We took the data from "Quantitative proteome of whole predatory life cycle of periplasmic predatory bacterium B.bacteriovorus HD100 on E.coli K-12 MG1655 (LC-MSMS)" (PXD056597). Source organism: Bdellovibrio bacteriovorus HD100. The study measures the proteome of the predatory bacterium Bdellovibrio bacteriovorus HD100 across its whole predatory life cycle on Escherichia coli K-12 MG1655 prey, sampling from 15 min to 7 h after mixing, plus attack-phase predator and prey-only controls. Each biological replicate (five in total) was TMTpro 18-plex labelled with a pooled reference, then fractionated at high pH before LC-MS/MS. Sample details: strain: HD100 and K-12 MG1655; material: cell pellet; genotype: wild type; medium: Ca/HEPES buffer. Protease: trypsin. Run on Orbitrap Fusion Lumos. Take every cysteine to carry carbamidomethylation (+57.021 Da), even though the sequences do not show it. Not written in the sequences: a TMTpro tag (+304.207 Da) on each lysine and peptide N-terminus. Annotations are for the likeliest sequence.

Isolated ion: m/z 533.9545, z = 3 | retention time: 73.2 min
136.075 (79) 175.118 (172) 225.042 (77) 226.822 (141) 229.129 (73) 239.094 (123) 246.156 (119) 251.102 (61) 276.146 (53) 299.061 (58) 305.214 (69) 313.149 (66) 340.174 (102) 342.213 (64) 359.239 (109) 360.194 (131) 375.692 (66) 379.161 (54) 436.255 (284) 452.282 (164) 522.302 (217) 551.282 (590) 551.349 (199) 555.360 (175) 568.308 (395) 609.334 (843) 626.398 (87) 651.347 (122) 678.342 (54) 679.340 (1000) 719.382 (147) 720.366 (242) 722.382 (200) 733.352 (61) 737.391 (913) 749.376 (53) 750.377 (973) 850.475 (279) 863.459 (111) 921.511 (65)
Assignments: 175.118 [y1 +R]; 246.156 [y2 +A]; 359.239 [y3 +L]; 522.302 [y4 +Y]; 609.334 [y5 +S]; 737.391 [y6 +Q]; 850.475 [y7 +L]; 921.511 [y8 +A]; 436.255 [b1 +M]; 551.282 [b2 +D]; 679.340 [b3 +Q]; 750.377 [b4 +A]; 863.459 [b5 +L]; 229.129 [y2-NH3]; 342.213 [y3-NH3]; 719.382 [y6-H2O]; 720.366 [y6-NH3]; 360.194 [y6-H2O(2+)]; 733.352 [b4-NH3]; 651.347 [a3]; 722.382 [a4]; 251.102 [int SY]; 379.161 [int QSY]; 136.075 [Y immonium]; 305.214 [cleaved tag]
Potential peptides:
1. MDQALQSYLAR, probability 99%
Calculated monoisotopic mass: 1598.8411 Da; Mass error: +0.3 ppm; Explained intensity: 79%; Organism: Bdellovibrio bacteriovorus; Neutral mass: 1598.842 Da; Order not fixed by the main ion series: none